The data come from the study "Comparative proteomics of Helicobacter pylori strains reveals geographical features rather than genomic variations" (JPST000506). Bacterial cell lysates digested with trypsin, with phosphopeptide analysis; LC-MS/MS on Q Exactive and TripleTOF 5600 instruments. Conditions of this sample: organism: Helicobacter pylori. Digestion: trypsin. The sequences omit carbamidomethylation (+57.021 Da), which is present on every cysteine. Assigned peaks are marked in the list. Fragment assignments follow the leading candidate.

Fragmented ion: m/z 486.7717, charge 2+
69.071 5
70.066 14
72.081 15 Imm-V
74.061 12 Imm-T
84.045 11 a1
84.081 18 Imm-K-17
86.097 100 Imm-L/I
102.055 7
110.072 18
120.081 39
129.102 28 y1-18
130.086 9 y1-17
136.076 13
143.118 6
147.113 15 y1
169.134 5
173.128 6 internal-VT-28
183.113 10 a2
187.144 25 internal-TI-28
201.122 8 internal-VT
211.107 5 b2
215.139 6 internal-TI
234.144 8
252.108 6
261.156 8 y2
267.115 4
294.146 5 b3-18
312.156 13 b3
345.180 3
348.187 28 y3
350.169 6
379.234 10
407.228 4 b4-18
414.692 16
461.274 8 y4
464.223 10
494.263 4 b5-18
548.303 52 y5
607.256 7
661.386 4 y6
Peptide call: (pyro)-QVTISISNK
Chance of being right: 99%
Modified residues: cyclisation to pyroglutamate on the N-terminus | Mass error: +0.1 ppm | Intensity explained: 69% | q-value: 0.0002 | Precursor neutral mass: 971.529 Da | Order not fixed by the main ion series: Q1-V2